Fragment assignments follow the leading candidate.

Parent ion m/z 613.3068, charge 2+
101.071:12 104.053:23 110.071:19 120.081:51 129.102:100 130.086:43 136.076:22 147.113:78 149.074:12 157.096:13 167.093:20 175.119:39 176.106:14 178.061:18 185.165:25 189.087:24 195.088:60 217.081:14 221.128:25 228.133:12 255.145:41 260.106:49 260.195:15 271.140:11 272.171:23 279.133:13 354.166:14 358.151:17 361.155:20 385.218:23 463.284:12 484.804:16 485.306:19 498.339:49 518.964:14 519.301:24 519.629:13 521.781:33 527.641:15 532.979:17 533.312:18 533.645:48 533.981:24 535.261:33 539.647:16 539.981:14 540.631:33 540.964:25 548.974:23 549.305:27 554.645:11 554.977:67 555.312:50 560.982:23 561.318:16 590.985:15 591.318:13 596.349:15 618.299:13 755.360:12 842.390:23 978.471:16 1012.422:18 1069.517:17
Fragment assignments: imm(Q) = 101.071 | imm(H) = 110.071 | a2 = 129.102 | b2 = 157.096 | y1 = 175.119 | b4 = 271.140 | y9 2+ = 535.261 | y4 = 618.299 | y5 = 755.360 | y6 = 842.390 | y9 = 1069.517
Best hit: GVGGLSHEQWR
Conf.: almost certain, 99%
Modified residues: none | Mass error: -0.8 ppm | Intensity explained: 18% | Observed mass: 1224.599 Da

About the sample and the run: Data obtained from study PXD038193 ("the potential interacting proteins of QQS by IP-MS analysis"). Sample organism: Arabidopsis thaliana. The sample: material: anthers; time: flower stage 12-15; genotype: QQS overexpression (35S:QQS-GFP); extract: anti-GFP immunoprecipitation. Digestion protease: trypsin. Measured on LTQ (HCD).